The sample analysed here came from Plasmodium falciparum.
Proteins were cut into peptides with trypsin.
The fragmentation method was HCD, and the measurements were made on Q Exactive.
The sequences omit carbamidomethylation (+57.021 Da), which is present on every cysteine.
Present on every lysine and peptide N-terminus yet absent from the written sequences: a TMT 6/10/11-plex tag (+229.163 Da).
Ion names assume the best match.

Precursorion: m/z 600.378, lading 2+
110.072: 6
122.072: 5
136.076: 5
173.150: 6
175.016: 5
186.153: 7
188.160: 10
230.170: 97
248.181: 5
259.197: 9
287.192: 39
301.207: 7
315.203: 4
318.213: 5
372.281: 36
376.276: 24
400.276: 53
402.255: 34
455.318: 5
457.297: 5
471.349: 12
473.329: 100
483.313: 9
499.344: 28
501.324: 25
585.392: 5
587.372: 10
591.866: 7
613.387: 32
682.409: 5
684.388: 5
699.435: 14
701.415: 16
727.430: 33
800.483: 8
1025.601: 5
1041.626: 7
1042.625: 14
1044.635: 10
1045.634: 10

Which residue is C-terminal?
Residue: lysine (K).

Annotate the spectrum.
y1+ +K 376.276, y2+ +P 473.329, y3+ +N 587.372, y4+ +N 701.415, y5+ +V 800.483, b1+ +G 287.192, b2+ +L 400.276, b3+ +V 499.344, b4+ +N 613.387, b5+ +N 727.430, y2-H2O+ 455.318, y4-NH3+ 684.388, a1+ 259.197, a2+ 372.281, a3+ 471.349, a4+ 585.392, a5+ 699.435, parent-NH3++ 591.866, whole tag 230.170

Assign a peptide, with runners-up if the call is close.
GLVNNPK, 99%